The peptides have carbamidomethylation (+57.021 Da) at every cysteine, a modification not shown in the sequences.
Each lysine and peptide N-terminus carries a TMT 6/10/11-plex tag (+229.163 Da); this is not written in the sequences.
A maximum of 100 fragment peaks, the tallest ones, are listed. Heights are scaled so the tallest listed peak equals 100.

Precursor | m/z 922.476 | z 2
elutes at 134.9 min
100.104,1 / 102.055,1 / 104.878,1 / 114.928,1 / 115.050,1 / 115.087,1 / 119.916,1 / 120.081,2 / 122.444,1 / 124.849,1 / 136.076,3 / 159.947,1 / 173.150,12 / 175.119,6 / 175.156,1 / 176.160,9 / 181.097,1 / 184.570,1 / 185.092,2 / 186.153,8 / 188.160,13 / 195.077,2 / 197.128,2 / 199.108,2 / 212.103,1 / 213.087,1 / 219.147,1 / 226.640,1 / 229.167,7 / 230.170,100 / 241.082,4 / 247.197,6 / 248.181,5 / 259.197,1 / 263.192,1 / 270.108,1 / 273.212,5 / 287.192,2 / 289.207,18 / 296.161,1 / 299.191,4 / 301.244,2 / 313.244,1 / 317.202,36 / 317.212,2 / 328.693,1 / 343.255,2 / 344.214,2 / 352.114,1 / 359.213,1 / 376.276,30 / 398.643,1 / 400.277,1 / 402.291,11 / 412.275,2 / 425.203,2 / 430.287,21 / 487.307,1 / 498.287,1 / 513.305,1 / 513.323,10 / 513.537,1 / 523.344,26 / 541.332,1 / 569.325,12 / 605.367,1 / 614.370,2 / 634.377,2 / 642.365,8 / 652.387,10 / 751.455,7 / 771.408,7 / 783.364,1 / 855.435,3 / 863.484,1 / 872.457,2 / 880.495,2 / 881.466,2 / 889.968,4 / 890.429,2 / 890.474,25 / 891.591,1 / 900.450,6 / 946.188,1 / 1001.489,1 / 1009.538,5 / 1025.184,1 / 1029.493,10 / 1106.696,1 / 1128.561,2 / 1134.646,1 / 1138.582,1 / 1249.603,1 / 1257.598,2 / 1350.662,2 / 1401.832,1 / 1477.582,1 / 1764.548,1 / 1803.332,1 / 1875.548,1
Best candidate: SLM(ox)EEEEVEFK, probability 99%
Chemical formula: C75[13C]8H132N14[15N]2O28S; Matched intensity: 65%; Backbone bonds with an ion: 9 of 10; Taxon: Emiliania huxleyi; Measured neutral mass: 1842.937 Da; Residues the ladder does not order: M3-E4
Ions assigned:
102.055,imm(E)
120.081,imm(F)
230.170,whole tag
289.207,a1
317.202,b1
376.276,y1
402.291,a2
412.275,b2-18
430.287,b2
513.323,b3-64
523.344,y2
634.377,y3-18
642.365,b4-64
652.387,y3
751.455,y4
771.408,b5-64
880.495,y5
890.474,precursor-64^2
900.450,b6-64
1009.538,y6
1029.493,b7-64
1128.561,b8-64
1138.582,y7
1257.598,b9-64
1350.662,y9-64

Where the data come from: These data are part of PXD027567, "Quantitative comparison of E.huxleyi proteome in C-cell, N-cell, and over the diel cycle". The sample was obtained from Emiliania huxleyi. Cleaved with trypsin. Fragmentation was carried out by HCD, with Q Exactive HF as the instrument.